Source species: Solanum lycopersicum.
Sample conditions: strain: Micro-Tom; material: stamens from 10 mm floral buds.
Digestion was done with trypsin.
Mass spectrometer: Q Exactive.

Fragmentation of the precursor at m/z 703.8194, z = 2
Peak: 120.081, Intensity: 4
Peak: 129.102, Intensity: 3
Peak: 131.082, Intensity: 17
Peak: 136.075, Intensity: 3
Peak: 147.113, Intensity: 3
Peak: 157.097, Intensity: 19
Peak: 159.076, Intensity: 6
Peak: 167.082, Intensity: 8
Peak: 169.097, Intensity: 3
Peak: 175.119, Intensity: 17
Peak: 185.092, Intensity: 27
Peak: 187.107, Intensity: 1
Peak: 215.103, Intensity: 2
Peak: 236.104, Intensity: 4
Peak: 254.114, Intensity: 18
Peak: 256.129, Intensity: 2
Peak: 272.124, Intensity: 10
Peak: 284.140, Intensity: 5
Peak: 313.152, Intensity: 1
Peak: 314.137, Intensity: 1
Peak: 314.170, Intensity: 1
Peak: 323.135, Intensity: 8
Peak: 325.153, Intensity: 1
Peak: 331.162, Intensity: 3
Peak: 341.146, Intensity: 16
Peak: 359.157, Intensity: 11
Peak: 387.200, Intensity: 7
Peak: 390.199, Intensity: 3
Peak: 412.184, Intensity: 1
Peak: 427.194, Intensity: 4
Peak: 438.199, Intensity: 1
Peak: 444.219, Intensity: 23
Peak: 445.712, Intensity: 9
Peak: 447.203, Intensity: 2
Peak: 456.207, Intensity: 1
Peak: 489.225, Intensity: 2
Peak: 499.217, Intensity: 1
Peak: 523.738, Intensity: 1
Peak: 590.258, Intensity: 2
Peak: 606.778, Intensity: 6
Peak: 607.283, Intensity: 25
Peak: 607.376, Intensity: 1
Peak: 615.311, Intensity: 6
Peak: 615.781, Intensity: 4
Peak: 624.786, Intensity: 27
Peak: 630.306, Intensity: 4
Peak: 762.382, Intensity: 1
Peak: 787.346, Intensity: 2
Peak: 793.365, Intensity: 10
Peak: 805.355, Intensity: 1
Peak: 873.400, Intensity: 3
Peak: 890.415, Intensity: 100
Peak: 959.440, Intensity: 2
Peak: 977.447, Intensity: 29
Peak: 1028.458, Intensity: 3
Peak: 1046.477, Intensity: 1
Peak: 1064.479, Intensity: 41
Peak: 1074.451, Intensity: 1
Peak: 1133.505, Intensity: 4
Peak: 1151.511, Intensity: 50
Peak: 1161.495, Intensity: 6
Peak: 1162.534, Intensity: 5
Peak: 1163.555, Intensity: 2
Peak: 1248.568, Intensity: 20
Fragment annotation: y1 +R (175.119), y3 +PD (387.200), y4 +G (444.219), y5 +Y (607.283), y6 +W (793.365), y7 +P (890.415), y7++ (445.712), y8 +S (977.447), y8++ (489.225), y9 +S (1064.479), y10 +S (1151.511), y11 +P (1248.568), y11++ (624.786), b2 +SA (159.076), b3 +P (256.129), y4-NH3 (427.194), y5-NH3 (590.258), y8-H2O (959.440), y9-H2O (1046.477), y9-H2O++ (523.738), y10-H2O (1133.505), y11-H2O++ (615.781), b4-H2O (325.153), b5-H2O (412.184), b6-H2O (499.217), a2 (131.082), internal PS-CO (157.097), internal PS-H2O (167.082), internal AP (169.097), internal PS (185.092), internal PSS-H2O (254.114), internal PSS (272.124), internal PW (284.140), internal PSSS (359.157), internal PWY (447.203), internal PSSSP (456.207), immonium Y (136.075)
Match: SAPSSSPWYGPDR (firm)
Modified residues: none | Chemical formula: C62H87N17O21 | Monoisotopic mass: 1405.6262 Da | Protein: Chlorophyll a-b binding protein 1B, chloroplastic (CAB1B, P07370) | Protein positions: 42-54 | Protein's organism: Solanum lycopersicum | Observed mass: 1405.624 Da